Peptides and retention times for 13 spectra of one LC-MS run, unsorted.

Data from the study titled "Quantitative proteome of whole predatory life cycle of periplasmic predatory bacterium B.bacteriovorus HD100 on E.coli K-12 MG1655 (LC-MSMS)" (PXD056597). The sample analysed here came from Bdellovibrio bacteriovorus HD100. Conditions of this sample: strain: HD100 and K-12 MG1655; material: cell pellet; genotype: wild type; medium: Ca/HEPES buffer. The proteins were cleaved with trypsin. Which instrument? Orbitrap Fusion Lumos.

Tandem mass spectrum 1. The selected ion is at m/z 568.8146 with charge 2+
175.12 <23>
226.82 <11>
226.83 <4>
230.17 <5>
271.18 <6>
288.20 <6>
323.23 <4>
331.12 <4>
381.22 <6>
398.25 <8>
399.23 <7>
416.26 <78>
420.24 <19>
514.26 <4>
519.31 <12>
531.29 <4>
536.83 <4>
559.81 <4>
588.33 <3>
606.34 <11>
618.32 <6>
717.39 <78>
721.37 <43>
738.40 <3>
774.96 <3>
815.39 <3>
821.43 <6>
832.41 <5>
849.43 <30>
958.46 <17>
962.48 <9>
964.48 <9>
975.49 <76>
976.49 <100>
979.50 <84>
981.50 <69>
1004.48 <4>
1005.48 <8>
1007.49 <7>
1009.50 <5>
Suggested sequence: [TMTpro]-DVSDQIR [0.99]
Peak identities:
- y1, 175.12
- y2-NH3, 271.18
- y2, 288.20
- SDQ internal, 331.12
- y3-H2O, 398.25
- y3-NH3, 399.23
- y3, 416.26
- b1, 420.24
- y4-NH3, 514.26
- b2, 519.31
- y4, 531.29
- parent-H2O^2+, 559.81
- b3-H2O, 588.33
- b3, 606.34
- y5, 618.32
- y6, 717.39
- b4, 721.37
- a5, 821.43
- b5, 849.43
RT: 38.4 min

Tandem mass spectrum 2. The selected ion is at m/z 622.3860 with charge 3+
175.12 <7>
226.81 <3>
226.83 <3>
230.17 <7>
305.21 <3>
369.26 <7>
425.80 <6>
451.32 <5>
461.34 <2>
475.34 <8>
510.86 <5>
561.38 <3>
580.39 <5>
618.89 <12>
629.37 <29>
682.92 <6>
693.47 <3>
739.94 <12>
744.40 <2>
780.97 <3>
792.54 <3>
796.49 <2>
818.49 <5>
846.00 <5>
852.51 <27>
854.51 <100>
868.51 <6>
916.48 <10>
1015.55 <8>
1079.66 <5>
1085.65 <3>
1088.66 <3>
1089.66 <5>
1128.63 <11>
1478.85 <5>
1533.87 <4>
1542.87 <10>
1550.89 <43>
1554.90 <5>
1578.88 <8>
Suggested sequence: [TMTpro]-K[TMTpro]LVATDQNLVR [0.99]
Peak identities:
- y1, 175.12
- intact tag, 305.21
- b1^2+, 369.26
- b2^2+, 425.80
- b3^2+, 475.34
- b4^2+, 510.86
- b5^2+, 561.38
- b6^2+, 618.89
- y5, 629.37
- b7^2+, 682.92
- b8^2+, 739.94
- y6, 744.40
- b9^2+, 796.49
- y8, 916.48
- y9, 1015.55
- y10, 1128.63
RT: 55.4 min

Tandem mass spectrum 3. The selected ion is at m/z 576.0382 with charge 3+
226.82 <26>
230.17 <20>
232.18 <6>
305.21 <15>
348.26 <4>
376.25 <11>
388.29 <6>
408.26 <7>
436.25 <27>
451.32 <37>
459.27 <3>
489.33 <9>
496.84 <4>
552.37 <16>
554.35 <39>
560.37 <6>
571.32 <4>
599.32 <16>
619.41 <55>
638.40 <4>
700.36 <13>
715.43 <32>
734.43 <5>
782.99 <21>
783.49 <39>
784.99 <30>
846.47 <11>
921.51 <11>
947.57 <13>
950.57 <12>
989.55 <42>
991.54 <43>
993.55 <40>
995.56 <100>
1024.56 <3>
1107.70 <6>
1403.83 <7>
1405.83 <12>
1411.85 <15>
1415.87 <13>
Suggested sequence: [TMTpro]-AIAK[TMTpro]DPAK[TMTpro] [0.99]
Peak identities:
- intact tag, 305.21
- a1, 348.26
- b1, 376.25
- y1, 451.32
- b2, 489.33
- b4^2+, 496.84
- b5^2+, 554.35
- b3, 560.37
- y3, 619.41
- b7^2+, 638.40
- y4, 734.43
- b5, 1107.70
RT: 46.9 min

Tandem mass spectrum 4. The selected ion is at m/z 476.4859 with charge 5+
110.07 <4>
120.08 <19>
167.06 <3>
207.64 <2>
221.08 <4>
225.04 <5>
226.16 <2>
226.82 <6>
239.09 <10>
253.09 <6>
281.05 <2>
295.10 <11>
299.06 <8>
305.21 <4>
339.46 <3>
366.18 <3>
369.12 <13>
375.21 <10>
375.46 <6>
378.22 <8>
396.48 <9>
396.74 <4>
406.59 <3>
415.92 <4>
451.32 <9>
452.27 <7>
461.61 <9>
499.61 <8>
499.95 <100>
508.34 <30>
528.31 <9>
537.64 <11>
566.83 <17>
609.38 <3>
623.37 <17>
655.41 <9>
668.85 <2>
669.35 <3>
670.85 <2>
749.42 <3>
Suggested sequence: [TMTpro]-HEK[TMTpro]EIHDILFGK[TMTpro] [0.99]
Peak identities:
- immonium H, 110.07
- immonium F, 120.08
- y1^2+, 226.16
- HD internal, 253.09
- intact tag, 305.21
- IHD internal, 366.18
- b4^3+, 378.22
- b5^3+, 415.92
- y1, 451.32
- b6^3+, 461.61
- b7^3+, 499.95
- y2, 508.34
- b8^3+, 537.64
- b4^2+, 566.83
- b5^2+, 623.37
- y3, 655.41
- b7^2+, 749.42
RT: 65.3 min

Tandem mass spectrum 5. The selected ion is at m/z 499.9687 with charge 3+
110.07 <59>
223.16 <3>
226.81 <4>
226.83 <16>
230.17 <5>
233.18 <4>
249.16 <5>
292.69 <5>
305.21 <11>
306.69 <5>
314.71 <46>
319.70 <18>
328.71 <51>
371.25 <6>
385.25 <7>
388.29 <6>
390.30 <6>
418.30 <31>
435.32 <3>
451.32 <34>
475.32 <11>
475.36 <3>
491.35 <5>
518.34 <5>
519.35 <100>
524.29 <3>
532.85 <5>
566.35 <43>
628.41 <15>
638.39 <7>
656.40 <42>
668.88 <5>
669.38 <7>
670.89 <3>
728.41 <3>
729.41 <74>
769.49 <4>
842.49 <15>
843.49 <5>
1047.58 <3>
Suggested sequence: [TMTpro]-LTHIYDK[TMTpro] [0.99]
Peak identities:
- immonium H, 110.07
- intact tag, 305.21
- b3-H2O^2+, 319.70
- b3^2+, 328.71
- b4^2+, 385.25
- a1, 390.30
- b1, 418.30
- y1, 451.32
- a2, 491.35
- b2, 519.35
- b6^2+, 524.29
- y2, 566.35
- a3, 628.41
- b3-H2O, 638.39
- b3, 656.40
- y3, 729.41
- b4, 769.49
- y4, 842.49
- b6, 1047.58
RT: 54.8 min

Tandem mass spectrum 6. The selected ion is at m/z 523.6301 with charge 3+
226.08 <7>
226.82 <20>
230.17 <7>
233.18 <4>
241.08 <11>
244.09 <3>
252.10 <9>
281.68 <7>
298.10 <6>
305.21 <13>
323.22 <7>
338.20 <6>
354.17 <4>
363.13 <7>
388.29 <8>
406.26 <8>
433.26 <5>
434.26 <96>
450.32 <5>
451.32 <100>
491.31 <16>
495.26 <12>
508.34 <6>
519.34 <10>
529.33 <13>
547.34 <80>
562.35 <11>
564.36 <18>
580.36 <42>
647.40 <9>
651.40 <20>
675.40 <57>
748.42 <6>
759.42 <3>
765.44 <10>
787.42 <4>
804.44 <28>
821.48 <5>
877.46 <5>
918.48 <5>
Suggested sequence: [TMTpro]-ELQENAEK[TMTpro] [0.99]
Peak identities:
- EN-H2O internal, 226.08
- EN internal, 244.09
- y2-H2O^2+, 281.68
- intact tag, 305.21
- a1, 406.26
- b1, 434.26
- y1, 451.32
- a2, 519.34
- b2-H2O, 529.33
- b2, 547.34
- y2-H2O, 562.35
- y2, 580.36
- a3, 647.40
- y3, 651.40
- b3, 675.40
- y4-NH3, 748.42
- y4, 765.44
- b4-NH3, 787.42
- b4, 804.44
- y5-NH3, 877.46
- b5, 918.48
RT: 43.0 min

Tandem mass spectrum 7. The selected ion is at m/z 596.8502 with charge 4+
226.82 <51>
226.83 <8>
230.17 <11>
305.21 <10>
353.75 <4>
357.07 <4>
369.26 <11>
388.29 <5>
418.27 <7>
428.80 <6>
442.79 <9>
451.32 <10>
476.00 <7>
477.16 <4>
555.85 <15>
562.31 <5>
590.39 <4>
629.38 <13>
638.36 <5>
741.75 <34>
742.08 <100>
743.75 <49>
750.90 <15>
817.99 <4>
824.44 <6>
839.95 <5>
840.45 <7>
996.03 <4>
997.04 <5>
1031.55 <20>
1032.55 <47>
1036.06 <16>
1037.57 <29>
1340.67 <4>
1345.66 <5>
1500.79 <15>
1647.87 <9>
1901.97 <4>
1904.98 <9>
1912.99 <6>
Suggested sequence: [TMTpro]-K[TMTpro]FPEFYEEVK[TMTpro]R [0.99]
Peak identities:
- intact tag, 305.21
- y3^2+, 353.75
- b1^2+, 369.26
- y4^2+, 418.27
- b2^2+, 442.79
- b4^2+, 555.85
- y2-NH3, 590.39
- b5^2+, 629.38
- y9^2+, 750.90
- y10^2+, 824.44
- b8^2+, 839.95
- b8^2+ isotope, 840.45
- y9, 1500.79
- y10, 1647.87
RT: 67.3 min

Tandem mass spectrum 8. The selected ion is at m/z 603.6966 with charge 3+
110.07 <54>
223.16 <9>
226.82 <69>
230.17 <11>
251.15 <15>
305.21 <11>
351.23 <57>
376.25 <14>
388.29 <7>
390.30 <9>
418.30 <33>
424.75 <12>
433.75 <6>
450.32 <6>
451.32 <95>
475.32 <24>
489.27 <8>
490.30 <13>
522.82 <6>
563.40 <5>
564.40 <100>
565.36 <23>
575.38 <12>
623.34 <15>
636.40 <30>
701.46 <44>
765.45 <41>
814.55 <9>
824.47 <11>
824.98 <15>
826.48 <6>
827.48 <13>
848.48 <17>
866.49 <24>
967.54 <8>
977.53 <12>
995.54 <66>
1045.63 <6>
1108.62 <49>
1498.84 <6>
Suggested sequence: [TMTpro]-IFAETELHLK[TMTpro] [0.99]
Peak identities:
- immonium H, 110.07
- LH-CO internal, 223.16
- LH internal, 251.15
- intact tag, 305.21
- y3^2+, 351.23
- a1, 390.30
- b1, 418.30
- y1, 451.32
- y6^2+, 522.82
- y2, 564.40
- b2, 565.36
- b8^2+, 623.34
- b3, 636.40
- y3, 701.46
- b4, 765.45
- y4, 814.55
- b5-H2O, 848.48
- b5, 866.49
- a6, 967.54
- b6-H2O, 977.53
- b6, 995.54
- b7, 1108.62
RT: 77.0 min

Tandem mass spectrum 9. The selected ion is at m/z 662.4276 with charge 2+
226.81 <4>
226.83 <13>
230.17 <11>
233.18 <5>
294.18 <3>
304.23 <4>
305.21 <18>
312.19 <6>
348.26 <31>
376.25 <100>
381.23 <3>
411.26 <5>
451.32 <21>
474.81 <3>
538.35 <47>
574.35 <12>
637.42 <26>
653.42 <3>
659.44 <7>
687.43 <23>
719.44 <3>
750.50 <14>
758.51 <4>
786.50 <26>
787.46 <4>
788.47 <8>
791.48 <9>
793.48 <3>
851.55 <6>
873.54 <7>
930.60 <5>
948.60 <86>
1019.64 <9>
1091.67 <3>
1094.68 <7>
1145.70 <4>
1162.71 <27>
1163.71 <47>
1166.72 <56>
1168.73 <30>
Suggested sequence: [TMTpro]-APTLVSK[TMTpro] [0.99]
Peak identities:
- PTL-H2O internal, 294.18
- intact tag, 305.21
- PTL internal, 312.19
- a1, 348.26
- b1, 376.25
- PTLV internal, 411.26
- y1, 451.32
- y6^2+, 474.81
- y2, 538.35
- b3, 574.35
- y3, 637.42
- parent-H2O^2+, 653.42
- a4, 659.44
- b4, 687.43
- y4, 750.50
- a5, 758.51
- b5, 786.50
- y5, 851.55
- b6, 873.54
- y6-H2O, 930.60
- y6, 948.60
RT: 56.4 min

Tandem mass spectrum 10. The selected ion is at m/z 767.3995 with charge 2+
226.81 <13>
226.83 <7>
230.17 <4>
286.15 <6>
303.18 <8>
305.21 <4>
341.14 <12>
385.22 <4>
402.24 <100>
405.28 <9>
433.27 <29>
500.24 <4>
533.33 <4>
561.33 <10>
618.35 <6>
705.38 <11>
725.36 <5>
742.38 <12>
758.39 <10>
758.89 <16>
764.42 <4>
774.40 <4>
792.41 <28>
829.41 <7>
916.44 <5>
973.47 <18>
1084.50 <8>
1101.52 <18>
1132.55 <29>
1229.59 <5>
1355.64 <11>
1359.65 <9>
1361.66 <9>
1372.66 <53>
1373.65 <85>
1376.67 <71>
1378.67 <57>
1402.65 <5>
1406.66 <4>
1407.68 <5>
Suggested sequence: [TMTpro]-QQGSSPQDVGAR [0.99]
Peak identities:
- y3-NH3, 286.15
- y3, 303.18
- intact tag, 305.21
- PQD internal, 341.14
- y4-NH3, 385.22
- y4, 402.24
- a1, 405.28
- b1, 433.27
- y5-NH3, 500.24
- a2, 533.33
- b2, 561.33
- b3, 618.35
- b4, 705.38
- y7-NH3, 725.36
- y7, 742.38
- parent-H2O^2+, 758.39
- parent-NH3^2+, 758.89
- a5, 764.42
- b5-H2O, 774.40
- b5, 792.41
- y8, 829.41
- y9, 916.44
- y10, 973.47
- y11-NH3, 1084.50
- y11, 1101.52
- b8, 1132.55
RT: 27.3 min

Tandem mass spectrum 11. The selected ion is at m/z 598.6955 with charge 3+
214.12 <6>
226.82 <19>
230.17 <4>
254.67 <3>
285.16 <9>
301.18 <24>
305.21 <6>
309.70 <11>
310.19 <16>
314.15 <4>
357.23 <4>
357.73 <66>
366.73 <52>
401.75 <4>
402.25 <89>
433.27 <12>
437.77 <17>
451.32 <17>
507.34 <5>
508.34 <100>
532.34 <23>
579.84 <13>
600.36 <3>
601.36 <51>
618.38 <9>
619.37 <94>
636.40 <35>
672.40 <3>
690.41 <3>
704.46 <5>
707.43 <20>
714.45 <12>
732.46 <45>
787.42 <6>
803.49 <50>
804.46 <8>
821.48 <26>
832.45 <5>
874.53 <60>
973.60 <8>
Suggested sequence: [TMTpro]-GAVSLAAVNAQGK[TMTpro] [0.99]
Peak identities:
- VN internal, 214.12
- y2^2+, 254.67
- AVN internal, 285.16
- intact tag, 305.21
- y3-NH3^2+, 310.19
- NAQ internal, 314.15
- b2, 433.27
- y1, 451.32
- y2, 508.34
- b3, 532.34
- y9-NH3^2+, 579.84
- b4-H2O, 601.36
- y3-H2O, 618.38
- b4, 619.37
- y3, 636.40
- y11-H2O^2+, 672.40
- y4-NH3, 690.41
- a5, 704.46
- y4, 707.43
- b5-H2O, 714.45
- b5, 732.46
- b6, 803.49
- y5-NH3, 804.46
- y5, 821.48
- b7, 874.53
- b8, 973.60
RT: 59.5 min

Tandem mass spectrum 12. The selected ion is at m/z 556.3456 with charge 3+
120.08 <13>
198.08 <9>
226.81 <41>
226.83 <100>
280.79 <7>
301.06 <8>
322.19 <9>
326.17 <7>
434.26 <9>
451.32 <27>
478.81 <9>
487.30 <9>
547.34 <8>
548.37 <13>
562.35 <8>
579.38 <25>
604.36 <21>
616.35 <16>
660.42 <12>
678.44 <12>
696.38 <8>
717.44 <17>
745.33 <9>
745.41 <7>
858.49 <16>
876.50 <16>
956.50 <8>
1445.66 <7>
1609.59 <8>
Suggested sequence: [TMTpro]-EILESLVQK[TMTpro] [0.99]
Peak identities:
- b1, 434.26
- y1, 451.32
- b2, 547.34
- y2-NH3, 562.35
- y2, 579.38
- b3, 660.42
- y3, 678.44
- b5-H2O, 858.49
- b5, 876.50
RT: 82.6 min

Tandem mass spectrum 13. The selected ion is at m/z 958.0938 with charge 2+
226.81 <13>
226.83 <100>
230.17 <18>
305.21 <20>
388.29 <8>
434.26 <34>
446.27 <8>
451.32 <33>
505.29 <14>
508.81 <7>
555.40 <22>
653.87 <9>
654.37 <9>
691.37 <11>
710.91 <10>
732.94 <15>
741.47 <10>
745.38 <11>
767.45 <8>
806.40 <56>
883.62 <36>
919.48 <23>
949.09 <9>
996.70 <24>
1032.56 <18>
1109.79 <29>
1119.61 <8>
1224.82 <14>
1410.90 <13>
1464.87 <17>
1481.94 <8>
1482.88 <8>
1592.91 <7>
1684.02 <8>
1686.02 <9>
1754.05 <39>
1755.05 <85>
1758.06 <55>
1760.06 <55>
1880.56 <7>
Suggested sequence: [TMTpro]-EAWDIIK[TMTpro]K[TMTpro] [0.99]
Peak identities:
- intact tag, 305.21
- b1, 434.26
- y1, 451.32
- b2, 505.29
- y4^2+, 555.40
- b3, 691.37
- b7^2+, 732.94
- y7^2+, 741.47
- b4, 806.40
- y2, 883.62
- b5, 919.48
- parent-H2O^2+, 949.09
- y3, 996.70
- b6, 1032.56
- y4, 1109.79
- y5, 1224.82
- y6, 1410.90
- b7, 1464.87
- y7, 1481.94
RT: 71.9 min